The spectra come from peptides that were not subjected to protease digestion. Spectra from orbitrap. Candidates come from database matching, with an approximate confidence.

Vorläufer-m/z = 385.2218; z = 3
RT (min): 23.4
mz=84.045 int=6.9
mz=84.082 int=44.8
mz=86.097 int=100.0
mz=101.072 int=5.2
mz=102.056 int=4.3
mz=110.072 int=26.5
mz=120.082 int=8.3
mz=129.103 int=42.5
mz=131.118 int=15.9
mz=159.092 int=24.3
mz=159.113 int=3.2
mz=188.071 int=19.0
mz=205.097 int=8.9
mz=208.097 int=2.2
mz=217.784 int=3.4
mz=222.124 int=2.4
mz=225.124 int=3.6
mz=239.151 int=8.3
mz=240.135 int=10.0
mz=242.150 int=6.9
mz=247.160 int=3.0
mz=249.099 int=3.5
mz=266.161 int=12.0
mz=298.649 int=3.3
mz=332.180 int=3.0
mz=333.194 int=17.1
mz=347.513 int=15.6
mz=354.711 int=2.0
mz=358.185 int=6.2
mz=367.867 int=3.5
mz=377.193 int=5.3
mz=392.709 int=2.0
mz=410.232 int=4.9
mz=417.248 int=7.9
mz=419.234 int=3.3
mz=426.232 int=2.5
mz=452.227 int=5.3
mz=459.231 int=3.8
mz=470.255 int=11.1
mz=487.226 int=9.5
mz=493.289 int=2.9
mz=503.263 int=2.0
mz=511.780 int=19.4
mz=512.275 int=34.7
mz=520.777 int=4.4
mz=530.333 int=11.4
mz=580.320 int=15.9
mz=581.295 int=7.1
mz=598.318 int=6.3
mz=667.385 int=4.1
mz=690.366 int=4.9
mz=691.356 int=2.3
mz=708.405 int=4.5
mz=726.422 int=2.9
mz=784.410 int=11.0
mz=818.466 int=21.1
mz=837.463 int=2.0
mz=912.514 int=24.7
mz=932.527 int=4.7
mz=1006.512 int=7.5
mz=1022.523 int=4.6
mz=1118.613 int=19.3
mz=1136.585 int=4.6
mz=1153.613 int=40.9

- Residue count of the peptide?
  Residue count: 9.

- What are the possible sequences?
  {"LQKSVQHKW": "confident"}

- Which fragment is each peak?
  84.05 -> immonium Q-NH3; 84.08 -> immonium K-NH3; 86.10 -> immonium L/I; 101.07 -> immonium Q; 110.07 -> immonium H; 159.09 -> immonium W; 205.10 -> y1; 225.12 -> b2-NH3; 242.15 -> b2; 266.16 -> internal-HK; 333.19 -> y2; 392.71 -> y6²⁺; 452.23 -> internal-SVQH; 470.26 -> y3; 493.29 -> internal-VQHK; 511.78 -> y8-H2O²⁺; 512.28 -> y8-NH3²⁺; 520.78 -> y8²⁺; 581.30 -> y4-NH3; 598.32 -> y4; 667.39 -> b6-NH3; 784.41 -> y6; 912.51 -> y7; 932.53 -> b8-NH3
Apparently also in the isolation window: RSNEHIREL, 3+, precursor 385.21. Ions: 358.19 -> b3; 417.25 -> y3; 487.23 -> b4; 530.33 -> y4